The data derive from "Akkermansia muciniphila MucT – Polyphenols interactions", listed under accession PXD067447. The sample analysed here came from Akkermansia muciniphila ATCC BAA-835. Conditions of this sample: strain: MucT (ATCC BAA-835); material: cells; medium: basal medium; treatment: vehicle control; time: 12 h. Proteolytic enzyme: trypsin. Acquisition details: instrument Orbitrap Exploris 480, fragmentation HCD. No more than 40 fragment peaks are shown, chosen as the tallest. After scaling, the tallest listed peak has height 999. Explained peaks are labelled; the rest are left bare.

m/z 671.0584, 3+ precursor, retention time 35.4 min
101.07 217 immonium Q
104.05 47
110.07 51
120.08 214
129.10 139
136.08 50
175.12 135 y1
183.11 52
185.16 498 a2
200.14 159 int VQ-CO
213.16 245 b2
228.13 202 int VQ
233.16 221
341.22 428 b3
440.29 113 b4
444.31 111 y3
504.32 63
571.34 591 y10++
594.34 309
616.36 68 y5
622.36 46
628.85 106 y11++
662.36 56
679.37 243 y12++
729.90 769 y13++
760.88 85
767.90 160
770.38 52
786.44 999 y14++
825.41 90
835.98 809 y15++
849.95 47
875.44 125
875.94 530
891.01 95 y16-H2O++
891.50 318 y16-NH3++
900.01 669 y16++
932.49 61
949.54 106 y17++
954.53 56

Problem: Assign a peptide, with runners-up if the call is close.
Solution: IVQVITTDGILIEGDLRR
Posterior probability: 0.99
Other contenders: none found

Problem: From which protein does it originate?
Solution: Small ribosomal subunit protein uS13 (rpsM, B2UNG5), residues 56 to 73.